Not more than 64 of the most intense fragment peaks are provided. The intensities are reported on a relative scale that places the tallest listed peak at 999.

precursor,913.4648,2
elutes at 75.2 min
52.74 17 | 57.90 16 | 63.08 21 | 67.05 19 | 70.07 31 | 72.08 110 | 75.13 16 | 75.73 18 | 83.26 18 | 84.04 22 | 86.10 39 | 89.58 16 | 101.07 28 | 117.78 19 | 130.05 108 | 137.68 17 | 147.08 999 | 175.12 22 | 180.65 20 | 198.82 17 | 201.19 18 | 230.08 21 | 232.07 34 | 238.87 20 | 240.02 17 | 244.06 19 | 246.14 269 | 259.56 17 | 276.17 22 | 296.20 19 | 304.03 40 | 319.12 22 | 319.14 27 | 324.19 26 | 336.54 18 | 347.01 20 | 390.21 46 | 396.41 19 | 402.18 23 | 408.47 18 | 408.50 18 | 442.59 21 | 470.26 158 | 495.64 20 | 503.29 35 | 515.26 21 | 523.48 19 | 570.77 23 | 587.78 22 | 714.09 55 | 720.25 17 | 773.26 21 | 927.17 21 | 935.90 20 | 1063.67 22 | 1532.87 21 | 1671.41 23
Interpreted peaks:
ion	m/z
y1	175.12
y2	276.17
y3	390.21
y4	503.29
b2	232.07
b4	402.18
b5	515.26
imm(E-H2O)	84.04
imm(L/I)	86.10
Peptide matches:
1. AC(cam)LGLEHSNDLLLNTR (90%)
Elemental formula: C76H128N24O26S
Error: -0.1 ppm
Organism: Cryptococcus neoformans
Neutral mass: 1824.915 Da
Residues whose order the peaks leave open: A1-C2, L3-G4, E6-L12

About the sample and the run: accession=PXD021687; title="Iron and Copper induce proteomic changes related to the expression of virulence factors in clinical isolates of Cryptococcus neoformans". The sample was obtained from Cryptococcus neoformans VNI. Experimental condition: strain: clinical isolate 2807 (VNI); material: cytoplasmic protein extract of yeast cells; medium: minimal medium. Enzyme used for proteolysis: trypsin. Spectra were acquired on Q Exactive HF.